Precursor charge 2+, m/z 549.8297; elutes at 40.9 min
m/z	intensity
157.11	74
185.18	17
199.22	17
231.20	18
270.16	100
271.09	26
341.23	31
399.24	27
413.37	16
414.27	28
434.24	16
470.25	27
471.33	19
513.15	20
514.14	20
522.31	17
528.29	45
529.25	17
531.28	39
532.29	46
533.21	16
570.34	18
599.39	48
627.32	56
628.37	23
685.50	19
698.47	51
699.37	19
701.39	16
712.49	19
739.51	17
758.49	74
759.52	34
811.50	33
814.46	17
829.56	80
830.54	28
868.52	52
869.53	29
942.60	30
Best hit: [Carbamyl]-ILAGGGKVEVI
ID confidence: 85%
Modifications: carbamylation on the N-terminus
Precursor mass error: +0.4 ppm
Backbone bonds with an ion: 6 of 10
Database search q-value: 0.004
Measured neutral mass: 1097.645 Da
Order taken from the database: G5-V8, V10-I11
Matched peaks: 157.11 is b1, 231.20 is y2, 270.16 is b2, 341.23 is b3, 570.34 is y5-NH3, 701.39 is y7, 739.51 is b8, 758.49 is y8, 759.52 is y8 iso1, 829.56 is y9, 830.54 is y9 iso1, 868.52 is b9, 869.53 is b9 iso1, 942.60 is y10

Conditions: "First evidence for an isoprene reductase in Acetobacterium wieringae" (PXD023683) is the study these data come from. Experimental condition: organism: enrichment culture (Acetobacterium wieringae and Comamonas sp.); material: cells; medium: H2/bicarbonate minimal medium; treatment: no isoprene; time: 10 days. Digestion was done with trypsin. Data were collected with HCD fragmentation on Orbitrap Fusion Lumos. Fragment masses are of low resolution, good to about 0.5 m/z.